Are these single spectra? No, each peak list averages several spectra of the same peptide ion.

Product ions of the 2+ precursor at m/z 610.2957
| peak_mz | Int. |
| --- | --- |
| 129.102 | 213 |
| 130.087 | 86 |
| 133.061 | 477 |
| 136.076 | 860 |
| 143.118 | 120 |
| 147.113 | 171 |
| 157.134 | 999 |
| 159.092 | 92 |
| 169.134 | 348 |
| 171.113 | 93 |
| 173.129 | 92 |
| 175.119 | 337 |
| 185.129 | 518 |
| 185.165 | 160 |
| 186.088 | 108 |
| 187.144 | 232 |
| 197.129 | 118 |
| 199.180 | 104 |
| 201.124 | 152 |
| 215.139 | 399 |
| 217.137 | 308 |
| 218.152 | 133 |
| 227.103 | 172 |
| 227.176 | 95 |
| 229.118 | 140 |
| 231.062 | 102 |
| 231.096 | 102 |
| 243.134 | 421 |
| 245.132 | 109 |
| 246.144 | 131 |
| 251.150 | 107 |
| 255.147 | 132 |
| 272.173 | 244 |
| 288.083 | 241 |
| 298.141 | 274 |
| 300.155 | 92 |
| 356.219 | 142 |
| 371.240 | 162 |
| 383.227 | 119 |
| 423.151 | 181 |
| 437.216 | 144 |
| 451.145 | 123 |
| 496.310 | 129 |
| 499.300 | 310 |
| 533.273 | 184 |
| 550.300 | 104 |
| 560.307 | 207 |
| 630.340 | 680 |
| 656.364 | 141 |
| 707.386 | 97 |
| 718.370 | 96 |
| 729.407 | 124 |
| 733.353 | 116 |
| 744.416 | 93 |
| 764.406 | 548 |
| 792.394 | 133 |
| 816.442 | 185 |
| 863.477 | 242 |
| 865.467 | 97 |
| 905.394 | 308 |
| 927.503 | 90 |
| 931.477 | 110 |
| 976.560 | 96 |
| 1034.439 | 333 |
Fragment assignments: 133.061 y1 +N | 246.144 y2 +L | 656.364 y6 | 231.062 b2 +DD | 288.083 b3 +G | 451.145 b4 +Y | 229.118 y2-NH3 | 423.151 a4 | 136.076 imm. Y
Likeliest peptide: DDGYLPEALLN
Assignment confidence: confident, 99%
Chemical formula: C54H82N12O20; Theoretical neutral mass: 1218.5768 Da; From protein: Glutamate--tRNA ligase (gltX, P04805); Position in protein: 252-262; Order taken from the database: P6-L9

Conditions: Organism: Escherichia coli. Spectra were acquired by HCD fragmentation.